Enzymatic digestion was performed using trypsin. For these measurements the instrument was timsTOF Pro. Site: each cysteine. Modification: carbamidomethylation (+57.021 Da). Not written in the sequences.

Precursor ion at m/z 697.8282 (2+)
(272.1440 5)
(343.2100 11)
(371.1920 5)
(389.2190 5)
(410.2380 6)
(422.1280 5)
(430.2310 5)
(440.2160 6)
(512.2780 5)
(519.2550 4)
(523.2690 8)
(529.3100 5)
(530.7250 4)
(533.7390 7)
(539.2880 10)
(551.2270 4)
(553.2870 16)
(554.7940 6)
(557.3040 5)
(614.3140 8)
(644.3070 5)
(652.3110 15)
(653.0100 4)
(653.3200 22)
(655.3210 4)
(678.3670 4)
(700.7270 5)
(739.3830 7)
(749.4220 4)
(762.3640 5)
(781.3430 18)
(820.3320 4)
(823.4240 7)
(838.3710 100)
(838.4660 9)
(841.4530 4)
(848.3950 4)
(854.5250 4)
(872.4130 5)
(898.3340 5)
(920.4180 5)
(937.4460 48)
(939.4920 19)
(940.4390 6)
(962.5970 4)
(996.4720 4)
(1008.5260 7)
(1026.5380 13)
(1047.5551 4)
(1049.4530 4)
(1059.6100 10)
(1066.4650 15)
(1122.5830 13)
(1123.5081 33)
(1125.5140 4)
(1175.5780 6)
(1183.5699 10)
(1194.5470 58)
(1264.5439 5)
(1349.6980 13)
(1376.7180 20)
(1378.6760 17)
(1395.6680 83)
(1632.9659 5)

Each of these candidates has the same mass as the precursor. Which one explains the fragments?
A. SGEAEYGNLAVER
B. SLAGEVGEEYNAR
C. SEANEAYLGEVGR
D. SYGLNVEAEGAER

Answer: B
b and y ions matched in the spectrum: 0 for A, 12 for B, 0 for C and 0 for D.

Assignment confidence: high, 99%
Identified fragments: 838.37 y7, 1194.55 y11, 937.45 y8, 1123.51 y10, 781.34 y6, 1066.47 y9, 652.31 y5, 539.29 b6-H2O, 523.27 y4, 614.31 b7, 533.74 y9 2+, 440.22 b5-H2O, 920.42 y8-NH3, 872.41 b9, 557.30 b6, 371.19 internal-LAGE, 1049.45 y9-NH3